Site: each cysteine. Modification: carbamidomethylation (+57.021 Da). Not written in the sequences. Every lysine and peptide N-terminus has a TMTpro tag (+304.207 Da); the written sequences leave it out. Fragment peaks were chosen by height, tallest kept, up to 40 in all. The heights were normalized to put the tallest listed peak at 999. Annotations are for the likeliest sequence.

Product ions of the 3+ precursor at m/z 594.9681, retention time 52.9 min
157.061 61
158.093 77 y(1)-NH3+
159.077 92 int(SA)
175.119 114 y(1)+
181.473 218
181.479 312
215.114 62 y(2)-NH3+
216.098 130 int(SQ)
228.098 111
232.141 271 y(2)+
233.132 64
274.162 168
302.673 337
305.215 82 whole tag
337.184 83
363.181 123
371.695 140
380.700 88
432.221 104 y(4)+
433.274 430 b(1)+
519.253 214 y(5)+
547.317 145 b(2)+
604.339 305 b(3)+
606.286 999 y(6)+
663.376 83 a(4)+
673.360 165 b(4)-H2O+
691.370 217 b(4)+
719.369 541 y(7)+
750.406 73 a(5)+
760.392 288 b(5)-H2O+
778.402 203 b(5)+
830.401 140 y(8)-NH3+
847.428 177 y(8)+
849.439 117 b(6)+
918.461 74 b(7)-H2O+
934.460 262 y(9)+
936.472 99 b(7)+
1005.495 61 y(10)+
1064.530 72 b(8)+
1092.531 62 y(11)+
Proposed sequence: QNGSSASQISSAEGR
Confidence: almost certain, 99%
PTMs: only the fixed ones; Chemical formula: C64[13C]7H120N22[15N]2O29; Calculated mass: 1781.8829 Da; Error: -0.2 ppm; Explained intensity: 77%; Bonds covered: 13 of 14; Species: Mus musculus; Measured neutral mass: 1781.882 Da

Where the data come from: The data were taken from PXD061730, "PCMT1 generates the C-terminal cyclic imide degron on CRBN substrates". The study covers Homo sapiens and Mus musculus. Experimental condition: run type: fraction series; material: hippocampus; tmt channels: wild type and Crbn knockout mice (4 each); fraction: 10. Protein cleavage by trypsin. The fragmentation method was HCD, and the measurements were made on Orbitrap Eclipse.